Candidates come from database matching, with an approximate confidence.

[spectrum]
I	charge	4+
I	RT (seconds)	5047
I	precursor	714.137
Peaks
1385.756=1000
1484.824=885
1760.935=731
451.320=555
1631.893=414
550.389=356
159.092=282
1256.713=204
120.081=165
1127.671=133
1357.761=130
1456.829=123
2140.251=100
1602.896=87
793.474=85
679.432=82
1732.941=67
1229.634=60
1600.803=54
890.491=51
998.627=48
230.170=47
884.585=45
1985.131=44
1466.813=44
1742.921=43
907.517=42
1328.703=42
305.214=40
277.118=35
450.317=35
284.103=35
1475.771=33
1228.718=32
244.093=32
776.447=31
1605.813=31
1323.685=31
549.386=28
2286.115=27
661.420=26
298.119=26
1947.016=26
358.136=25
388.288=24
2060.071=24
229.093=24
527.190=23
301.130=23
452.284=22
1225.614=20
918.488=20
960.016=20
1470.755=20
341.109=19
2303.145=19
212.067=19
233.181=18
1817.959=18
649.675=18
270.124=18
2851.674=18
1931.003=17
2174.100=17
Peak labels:
- immonium F, 120.081
- immonium W, 159.092
- int. NN, 229.093
- int. NE, 244.093
- int. FE, 277.118
- int. WN, 301.130
- whole tag, 305.214
- int. NNE, 358.136
- y1+, 451.320
- b1+, 452.284
- y2+, 550.389
- y3-H2O+, 661.420
- y3+, 679.432
- y4-NH3+, 776.447
- y4+, 793.474
- b2+, 884.585
- y5-NH3+, 890.491
- y5+, 907.517
- b3+, 998.627
- b4+, 1127.671
- a5+, 1228.718
- b5+, 1256.713
- a6+, 1357.761
- b6+, 1385.756
- a7+, 1456.829
- b7-H2O+, 1466.813
- b7+, 1484.824
- b8+, 1631.893
- a9+, 1732.941
- b9-H2O+, 1742.921
- b9+, 1760.935
- b10+, 1947.016
- b13-H2O+, 2286.115
Peptide candidates:
1. [TMTpro]-FK[TMTpro]NEEEVFEWNNEVK[TMTpro]	0.99
Modifications: a TMTpro tag on the N-terminus, a TMTpro tag on K2 and a TMTpro tag on K15
Formula: C112[13C]21H200N24[15N]6O38
Explained intensity: 86%
Cleavages seen: 14 of 14
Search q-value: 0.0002
From protein: Alpha-aminoadipic semialdehyde dehydrogenase (Aldh7a1, Q64057)
Protein positions: 438-452
Precursor neutral mass: 2852.519 Da
Stretches of unproven order: none

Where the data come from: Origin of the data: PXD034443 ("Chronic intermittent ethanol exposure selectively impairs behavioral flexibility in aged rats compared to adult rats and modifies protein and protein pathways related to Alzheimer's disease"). Organism: Rattus norvegicus. Proteolysis was carried out with trypsin. Run on Q Exactive HF.